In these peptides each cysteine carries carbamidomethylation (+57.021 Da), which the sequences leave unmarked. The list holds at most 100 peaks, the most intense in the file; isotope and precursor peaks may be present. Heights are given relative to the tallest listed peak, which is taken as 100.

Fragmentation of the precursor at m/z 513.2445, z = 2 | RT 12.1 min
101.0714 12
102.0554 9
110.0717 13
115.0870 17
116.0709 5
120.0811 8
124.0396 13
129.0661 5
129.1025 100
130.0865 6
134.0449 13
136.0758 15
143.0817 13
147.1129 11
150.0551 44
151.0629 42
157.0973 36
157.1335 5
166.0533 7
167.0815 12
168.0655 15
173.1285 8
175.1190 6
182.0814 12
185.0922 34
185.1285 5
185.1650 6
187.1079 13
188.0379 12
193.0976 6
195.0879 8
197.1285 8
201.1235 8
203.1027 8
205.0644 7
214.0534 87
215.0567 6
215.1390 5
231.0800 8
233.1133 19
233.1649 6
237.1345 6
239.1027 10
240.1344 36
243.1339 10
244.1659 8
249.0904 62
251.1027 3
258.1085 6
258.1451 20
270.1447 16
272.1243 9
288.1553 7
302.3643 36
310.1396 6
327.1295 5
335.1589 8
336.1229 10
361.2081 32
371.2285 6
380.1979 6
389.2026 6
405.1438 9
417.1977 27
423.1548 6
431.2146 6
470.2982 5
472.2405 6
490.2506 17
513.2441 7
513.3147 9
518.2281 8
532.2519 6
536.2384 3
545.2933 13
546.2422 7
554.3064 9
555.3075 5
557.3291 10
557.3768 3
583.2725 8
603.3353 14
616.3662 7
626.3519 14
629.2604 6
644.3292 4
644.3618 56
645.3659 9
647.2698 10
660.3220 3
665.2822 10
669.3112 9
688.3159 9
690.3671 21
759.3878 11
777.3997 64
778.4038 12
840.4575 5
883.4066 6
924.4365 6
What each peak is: immonium E at 102.0554 | y1 at 134.0449 | b2-64 at 185.0922 | b2-18 at 231.0800 | y2 at 233.1133 | b2 at 249.0904 | internal SSL-18 at 270.1447 | b3-64 at 272.1243 | internal SSL at 288.1553 | b3 at 336.1229 | y3 at 361.2081 | internal LEK at 371.2285 | y7-18^2 at 380.1979 | y7^2 at 389.2026 | b4-18 at 405.1438 | internal SSLE at 417.1977 | b4 at 423.1548 | internal LEKV at 470.2982 | y4-18 at 472.2405 | y4 at 490.2506 | prec^2 at 513.2441 | b5-18 at 518.2281 | b5 at 536.2384 | y5 at 603.3353 | b6-18 at 647.2698 | b6 at 665.2822 | y6 at 690.3671 | y7-18 at 759.3878 | y7 at 777.3997 | y7 M+1 at 778.4038 | y8 at 924.4365
Call: TM(ox)SSLEKVN(deam), 0.99
Molecular formula: C41H72N10O18S
Theoretical neutral mass: 1024.4747 Da
Error: -0.2 ppm

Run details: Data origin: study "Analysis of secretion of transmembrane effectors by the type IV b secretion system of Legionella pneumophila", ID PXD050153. The specimen is from Legionella pneumophila. Digestion enzyme: trypsin. Which instrument and fragmentation? Q Exactive and HCD.